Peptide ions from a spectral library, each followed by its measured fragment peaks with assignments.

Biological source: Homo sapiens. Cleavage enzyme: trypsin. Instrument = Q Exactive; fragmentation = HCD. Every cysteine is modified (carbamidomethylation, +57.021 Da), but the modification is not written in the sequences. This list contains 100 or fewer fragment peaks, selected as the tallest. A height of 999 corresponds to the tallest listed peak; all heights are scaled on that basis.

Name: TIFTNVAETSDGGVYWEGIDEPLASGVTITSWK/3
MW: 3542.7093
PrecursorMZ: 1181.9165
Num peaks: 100
120.0815 88 Imm-F
129.1027 56 y1-H2O
130.0656 144
130.0866 88 y1-NH3
132.0812 77
136.0761 412 Imm-Y
143.1183 94 int VA-CO
147.1132 182 y1
159.0921 960 Imm-W
171.1133 77 int VA
183.1498 385 int PL-CO
187.1447 332 a2
191.0820 66
211.1447 300 int PL
214.1191 65 int NV
215.1398 319 b2
216.0995 90 int TN
244.1662 54
245.0774 254 int DE
249.1238 56 int FT
254.1507 68
282.1819 230 int PLA
286.1402 143 int GID
299.1028 102
315.1659 96 int TNV
316.1302 231 int WE
322.1537 138 int YW-CO
333.1927 283 y2
341.2194 336
342.1303 89 int DEP
350.1506 288 int YW
356.1251 70
362.2083 129 b3
363.1674 108 int FTN
369.2198 83
373.1514 244 int WEG
397.1712 95
415.1835 169 int EGID
416.1745 55
420.2252 410 y3
434.2445 53
445.2487 62 b4-H2O
458.2423 78
462.2356 137 int FTNV
463.2541 76 b4
479.1931 130 int YWE
488.2923 70
511.2914 54
515.2518 71
517.2246 62
521.2733 784 y4
525.3054 103 int PLASGV
533.2748 58
536.2137 100 int YWEG
541.2877 54
544.2237 70
545.2808 55
559.2908 148 b5-H2O
560.2849 62
563.2748 57
577.3013 88 b5
601.2601 89
608.3435 81
626.3532 59
630.3562 391 y12^2
634.3600 183 y5
641.3347 78
658.3594 231 b6-H2O
659.3492 181 b6-NH3
662.3066 69
676.3686 300 b6
712.3857 53
717.2941 75
729.3987 107 b7-H2O
730.4149 79
735.4064 485 y6
747.4194 81
764.3315 65
834.4816 82 y7
858.4417 86 b8-H2O
859.4282 77 b8-NH3
876.4558 99 b8
891.4973 396 y8
960.4973 63
977.4988 78 b9
978.5297 567 y9
1049.5684 393 y10
1162.6598 89 y11
1179.5387 52
1259.7040 999 y12
1293.5992 70 b13
1370.7310 54 y13-H2O
1374.6552 63 b14-H2O
1388.7451 158 y13
1392.6622 102 b14
1393.6846 70
1503.7751 371 y14
1555.7385 53 b15
1673.8805 174 y16
1802.9298 60 y17
Certainty: high

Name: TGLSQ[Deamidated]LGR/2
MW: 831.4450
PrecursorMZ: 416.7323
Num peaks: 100
110.0719 118
112.0874 91 Imm-R-NH3
116.0713 60
116.0820 73
128.0714 61
129.1030 538
130.0869 511
131.0816 104 a2
143.1184 80
147.1134 710
155.0813 75
156.5929 83
157.1091 122 y1-H2O
157.1340 101
158.0930 83 y1-NH3
159.0771 304 b2
169.1341 386
171.1133 328
175.1196 647 y1
181.0970 55
183.1129 91
184.1197 57
187.1441 118
197.1056 57
197.1290 240
199.1086 327
201.1240 221
209.0924 87
213.1352 91
217.0813 59
227.1035 313
229.1184 98
232.1421 60 y2
248.6541 70
252.1454 70
260.1982 159
271.1888 274
272.1596 57 b3
280.1644 80
285.2041 67
288.1554 66
295.1519 123
298.1772 161
299.2198 600
312.1788 556
315.2098 59
322.1916 57
326.1719 393
327.2133 132 y3-H2O
338.1345 97
344.2048 378
345.2271 277 y3
350.7101 153
361.2442 88
364.7253 257
369.2146 93
370.2591 148
372.2372 178
378.7402 84
386.7388 125
391.7485 82
393.2230 60
397.2071 54
399.7626 57
400.7532 209
407.7591 62
409.2093 133
411.2369 219
412.3031 108
425.2631 588
427.2204 349
440.3016 159
457.3228 101
466.7526 106
474.2691 220 y4
479.2755 64
496.3011 999
513.3518 120
523.3306 113
524.2714 94
541.3503 169
552.2693 202
555.3220 85
558.3692 81
561.3019 944 y5
573.3356 107
584.3904 171
585.3856 54
595.3688 328
626.4293 98
653.3154 227
658.4217 70
674.3859 249 y6
685.4053 120
686.4194 81
706.3981 56
724.4167 174
725.4067 66
731.4069 213 y7
821.4651 229
Certainty: high

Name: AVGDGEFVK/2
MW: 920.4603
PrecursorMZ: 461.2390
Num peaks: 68
110.0719 10
120.0813 55 Imm-F
129.1027 55 y1-H2O
130.0868 35 y1-NH3
133.0434 13
136.0761 81
143.0079 15
143.1183 999 a2
143.2216 16
147.1132 87 y1
157.0973 17 int VG
171.1133 223 b2
173.0561 15 int GD
175.1196 44
183.1499 11
187.0719 36 int GE
219.1497 32 int FV-CO
228.1347 16 b3
228.1709 12 y2-H2O
229.1300 14
230.0777 21 int GDG
246.1817 100 y2
247.1083 13
247.1446 16 int FV
249.1602 72
253.1385 16 y4-NH3^2
270.1456 11
271.1485 17
275.1027 16
277.1191 15 int EF
277.1552 12
302.0986 26 int DGE
313.1148 12
320.1251 15
331.1255 16
332.1245 21
334.1400 83 int GEF
341.1099 42
344.1479 20
359.1205 64 int GDGE
393.2504 99 y3
405.2139 10
413.1677 33
417.2655 17
419.1956 11
430.7119 22
433.2173 12
444.2647 13
449.1667 16 int DGEF
458.1893 13
478.1944 38
488.1787 42
506.1898 78
522.2926 12 y4
559.2526 12
560.2366 32
575.3541 17
577.2634 42
579.3155 143 y5
587.2468 25
605.2580 43
646.3903 115
672.3389 12
694.3422 48 y6
733.3545 20 y7-H2O
751.3645 586 y7
759.4758 12
850.4317 19 y8
Certainty: high